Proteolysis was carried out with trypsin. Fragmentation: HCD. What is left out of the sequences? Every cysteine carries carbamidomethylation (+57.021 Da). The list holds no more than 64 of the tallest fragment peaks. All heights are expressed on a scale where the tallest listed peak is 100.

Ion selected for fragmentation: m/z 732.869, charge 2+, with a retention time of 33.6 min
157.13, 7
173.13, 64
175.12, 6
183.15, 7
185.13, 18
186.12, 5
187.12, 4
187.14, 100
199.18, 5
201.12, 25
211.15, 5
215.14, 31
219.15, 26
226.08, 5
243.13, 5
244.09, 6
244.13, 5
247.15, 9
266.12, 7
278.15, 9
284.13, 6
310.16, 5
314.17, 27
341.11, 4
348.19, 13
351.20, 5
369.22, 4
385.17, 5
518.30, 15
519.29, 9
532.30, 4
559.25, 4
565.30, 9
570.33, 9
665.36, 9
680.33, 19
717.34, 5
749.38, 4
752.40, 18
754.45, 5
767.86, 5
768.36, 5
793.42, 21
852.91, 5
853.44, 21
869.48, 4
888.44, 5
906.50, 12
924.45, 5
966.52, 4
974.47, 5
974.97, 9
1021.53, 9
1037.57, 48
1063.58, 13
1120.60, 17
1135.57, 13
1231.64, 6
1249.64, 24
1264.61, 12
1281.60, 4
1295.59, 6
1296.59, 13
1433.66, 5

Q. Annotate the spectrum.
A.
173.13: a(2)
201.12: b(2)
278.15: y(2)
559.25: b(5)
565.30: y(5)
680.33: y(6)
793.42: y(7)
906.50: y(8)
1021.53: y(9)
1135.57: y(10)
1264.61: y(11)

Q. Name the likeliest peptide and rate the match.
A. SLENDLIDSSIMK - 99%

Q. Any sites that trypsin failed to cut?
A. Zero.